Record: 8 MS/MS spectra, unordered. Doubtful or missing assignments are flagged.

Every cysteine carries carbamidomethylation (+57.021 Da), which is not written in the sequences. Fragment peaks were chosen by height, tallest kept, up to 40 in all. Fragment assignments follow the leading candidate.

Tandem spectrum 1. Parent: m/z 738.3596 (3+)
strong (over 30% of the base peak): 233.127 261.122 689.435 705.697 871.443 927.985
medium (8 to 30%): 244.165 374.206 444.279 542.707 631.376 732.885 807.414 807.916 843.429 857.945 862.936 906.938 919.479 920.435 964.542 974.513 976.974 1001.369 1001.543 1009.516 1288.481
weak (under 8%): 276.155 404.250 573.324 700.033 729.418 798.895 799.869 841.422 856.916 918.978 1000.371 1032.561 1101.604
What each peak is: 261.122 (b(2)) | 233.127 (a(2)) | 927.985 (y(17)-H3PO4++) | 871.443 (y(16)-H3PO4++) | 705.697 (p-H3PO4+++) | 1009.516 (y(18)-H3PO4++) | 807.916 (y(14)-H3PO4++ iso1) | 807.414 (y(14)-H3PO4++) | 976.974 (y(17)++) | 920.435 (y(16)++) | 374.206 (b(3)) | 631.376 (y(5)) | 964.542 (y(8)) | 1101.604 (y(9)) | 404.250 (y(3)) | 276.155 (y(2))
Top candidate: PYIGASNLS[Phospho]EHSFVNLKEK
Conf.: 70%
Close rivals: PYIGAS[Phospho]NLSEHSFVNLKEK, probability 25%

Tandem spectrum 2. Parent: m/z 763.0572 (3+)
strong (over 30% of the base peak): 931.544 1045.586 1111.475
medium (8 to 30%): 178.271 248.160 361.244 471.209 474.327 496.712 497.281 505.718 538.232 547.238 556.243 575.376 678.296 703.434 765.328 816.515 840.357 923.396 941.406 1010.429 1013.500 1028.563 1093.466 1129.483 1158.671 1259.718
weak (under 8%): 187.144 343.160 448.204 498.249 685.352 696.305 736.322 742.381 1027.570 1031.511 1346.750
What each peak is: 1045.586 (y(9)) | 1111.475 (b(11)-H2O) | 931.544 (y(8)) | 248.160 (y(2)) | 703.434 (y(6)) | 1158.671 (y(10)) | 575.376 (y(5)) | 923.396 (b(9)-H2O) | 497.281 (b(5)-H3PO4) | 816.515 (y(7)) | 361.244 (y(3)) | 1010.429 (b(10)-H2O) | 678.296 (b(6)-H2O) | 941.406 (b(9)) | 471.209 (b(9)++) | 505.718 (b(10)-H2O++) | 1259.718 (y(11)) | 1028.563 (y(9)-NH3) | 1129.483 (b(11)) | 840.357 (b(8)) | 474.327 (y(4)) | 765.328 (b(7)-H2O) | 556.243 (b(11)-H2O++) | 742.381 (b(8)-H3PO4) | 343.160 (int IND) | 1031.511 (b(11)-H3PO4) | 1346.750 (y(12)) | 696.305 (b(6)) | 736.322 (b(14)++) | 1027.570 (y(9)-H2O)
Top candidate: RASS[Phospho]ITSGTSTINDLQTLITK
Conf.: 55%
Close rivals: RAS[Phospho]SITSGTSTINDLQTLITK, probability 45%

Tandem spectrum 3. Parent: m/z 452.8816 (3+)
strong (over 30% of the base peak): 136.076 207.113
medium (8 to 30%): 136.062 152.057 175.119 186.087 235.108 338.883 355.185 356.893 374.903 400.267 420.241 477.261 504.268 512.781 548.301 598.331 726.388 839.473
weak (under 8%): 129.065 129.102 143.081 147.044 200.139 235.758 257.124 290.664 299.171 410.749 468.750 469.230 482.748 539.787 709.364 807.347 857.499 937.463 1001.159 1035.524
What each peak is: 136.076 (immonium Y) | 207.113 (a(2)) | 598.331 (y(5)-H3PO4) | 186.087 (int AN) | 726.388 (y(6)-H3PO4) | 420.241 (y(7)-H3PO4++) | 512.781 (y(9)-H3PO4++) | 548.301 (y(10)-H3PO4++) | 235.108 (b(2)) | 477.261 (y(8)-H3PO4++) | 175.119 (y(1)) | 839.473 (y(7)-H3PO4) | 400.267 (y(3)) | 807.347 (y(6)-NH3) | 143.081 (int AA) | 257.124 (int AAN) | 299.171 (int ANL) | 469.230 (y(7)++) | 937.463 (y(7))
Top candidate: YAANLQES[Phospho]PKR
Conf.: 99%
Formula: C55H90N17O21P
Theoretical neutral mass: 1355.6235 Da
Stretches of unproven order: Y1-A2, A3-N4, L5-S8, P9-K10

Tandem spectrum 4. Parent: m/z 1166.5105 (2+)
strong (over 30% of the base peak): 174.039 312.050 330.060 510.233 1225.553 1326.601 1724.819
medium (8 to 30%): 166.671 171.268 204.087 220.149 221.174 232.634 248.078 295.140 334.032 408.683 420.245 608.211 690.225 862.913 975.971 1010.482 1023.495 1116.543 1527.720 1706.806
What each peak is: no assignments
Top candidate: unidentified

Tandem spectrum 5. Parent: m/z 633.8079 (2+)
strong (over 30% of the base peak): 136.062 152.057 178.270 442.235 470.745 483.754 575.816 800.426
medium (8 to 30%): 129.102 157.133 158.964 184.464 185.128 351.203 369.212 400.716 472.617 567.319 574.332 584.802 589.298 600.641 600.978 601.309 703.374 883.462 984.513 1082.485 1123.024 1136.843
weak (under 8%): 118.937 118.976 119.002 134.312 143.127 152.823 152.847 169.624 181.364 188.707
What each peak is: 800.426 (y(7)) | 442.235 (y(8)-H3PO4++) | 185.128 (b(2)) | 883.462 (y(8)-H3PO4) | 400.716 (y(7)++) | 574.332 (y(5)) | 703.374 (y(6)) | 157.133 (a(2)) | 984.513 (y(9)-H3PO4) | 1082.485 (y(9)) | 369.212 (b(4)-H3PO4)
Top candidate: IATT[Phospho]PEAQISR
Conf.: 98%
Formula: C50H88N15O21P
Theoretical neutral mass: 1265.6017 Da
Stretches of unproven order: I1-A2, T3-T4, A7-R11

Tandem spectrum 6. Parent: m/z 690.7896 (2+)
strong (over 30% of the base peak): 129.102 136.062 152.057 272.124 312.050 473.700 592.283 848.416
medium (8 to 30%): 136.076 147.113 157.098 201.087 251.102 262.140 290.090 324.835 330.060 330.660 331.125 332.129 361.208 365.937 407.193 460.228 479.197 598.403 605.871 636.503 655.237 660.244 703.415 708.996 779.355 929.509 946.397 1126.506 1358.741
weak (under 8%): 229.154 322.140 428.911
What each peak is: 848.416 (y(8)-H3PO4) | 129.102 (a(2)) | 272.124 (b(3)) | 473.700 (y(8)++) | 136.076 (immonium Y) | 1126.506 (y(10)-H3PO4) | 262.140 (y(2)) | 157.098 (b(2)) | 147.113 (y(1)) | 946.397 (y(8)) | 361.208 (y(3)) | 322.140 (int SYA)
Top candidate: GVDYPS[Phospho]SYAVDK
Conf.: 55%
Close rivals: GVDYPSS[Phospho]YAVDK, probability 45%

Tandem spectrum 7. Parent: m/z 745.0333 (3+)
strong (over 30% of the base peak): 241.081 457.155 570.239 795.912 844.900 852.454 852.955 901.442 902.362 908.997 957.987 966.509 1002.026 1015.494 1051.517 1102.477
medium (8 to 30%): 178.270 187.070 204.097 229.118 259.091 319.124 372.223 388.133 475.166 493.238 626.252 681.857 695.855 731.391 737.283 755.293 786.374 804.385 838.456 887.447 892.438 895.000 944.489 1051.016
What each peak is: no assignments
Top candidate: no confident match

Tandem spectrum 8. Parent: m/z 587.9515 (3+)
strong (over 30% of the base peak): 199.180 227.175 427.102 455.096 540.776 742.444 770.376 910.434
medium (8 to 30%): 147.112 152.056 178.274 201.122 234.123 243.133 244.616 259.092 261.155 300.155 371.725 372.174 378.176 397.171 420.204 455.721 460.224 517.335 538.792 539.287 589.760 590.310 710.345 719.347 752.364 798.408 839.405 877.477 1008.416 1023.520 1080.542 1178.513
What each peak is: 199.180 (a(2)) | 910.434 (y(9)-H3PO4) | 227.175 (b(2)) | 540.776 (y(11)-H3PO4++) | 770.376 (y(7)) | 590.310 (y(12)-H3PO4++) | 455.721 (y(9)-H3PO4++) | 259.092 (int EE) | 1080.542 (y(11)-H3PO4) | 719.347 (y(14)-H3PO4++) | 1008.416 (y(9)) | 589.760 (y(11)++) | 147.112 (y(1)) | 243.133 (int LE) | 1178.513 (y(11)) | 372.174 (int LEE) | 261.155 (y(2)) | 752.364 (y(7)-H2O) | 420.204 (y(8)-H3PO4++) | 1023.520 (y(10)-H3PO4) | 839.405 (y(8)-H3PO4)
Top candidate: LLEEVGLAS[Phospho]PSSTHNK
Conf.: 95%
Formula: C72H121N20O29P
Theoretical neutral mass: 1760.8346 Da
Stretches of unproven order: E3-V5, G6-L7, A8-S9, P10-H14

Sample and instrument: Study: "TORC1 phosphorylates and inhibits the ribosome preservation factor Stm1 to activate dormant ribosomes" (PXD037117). Species in the dataset: Saccharomyces cerevisiae and Homo sapiens. MS/MS acquired on Orbitrap Fusion Lumos.